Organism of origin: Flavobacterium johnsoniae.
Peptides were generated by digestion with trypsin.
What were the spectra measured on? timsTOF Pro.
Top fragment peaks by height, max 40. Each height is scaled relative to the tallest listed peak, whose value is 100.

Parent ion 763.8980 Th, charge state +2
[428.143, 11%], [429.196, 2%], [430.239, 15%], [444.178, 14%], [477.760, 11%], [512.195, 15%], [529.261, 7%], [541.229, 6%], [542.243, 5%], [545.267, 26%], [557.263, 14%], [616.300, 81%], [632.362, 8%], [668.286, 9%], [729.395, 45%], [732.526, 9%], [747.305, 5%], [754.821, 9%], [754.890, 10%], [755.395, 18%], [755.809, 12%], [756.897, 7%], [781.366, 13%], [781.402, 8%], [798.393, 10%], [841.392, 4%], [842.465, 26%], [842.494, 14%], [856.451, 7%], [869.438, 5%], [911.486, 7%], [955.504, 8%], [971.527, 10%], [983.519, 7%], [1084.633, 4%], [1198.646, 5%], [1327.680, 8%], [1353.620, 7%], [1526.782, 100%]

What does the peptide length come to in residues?
Length: 14 residues.

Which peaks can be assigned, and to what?
y4 (430.239); y5 +D (545.267); y6 +A (616.300); y7 +I (729.395); y8 +I (842.465); y11 +DIQ (1198.646); y12 +E (1327.680); b4 (444.178); b5 +I (557.263); b7 +QI (798.393); b8 +I (911.486); b6-NH3 (668.286); b7-NH3 (781.366); a5 (529.261); precursor-H2O^2 (754.890); precursor-NH3^2 (755.395); precursor (1526.782); internal AEDI (429.196)

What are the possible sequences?
QAEDIQIIADGPTR 0.99

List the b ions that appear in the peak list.
b4, b5, b7 and b8.

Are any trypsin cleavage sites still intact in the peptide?
No missed sites.

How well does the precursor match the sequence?
The calculated value is m/z 763.8941, and the resulting error is +5.1 ppm.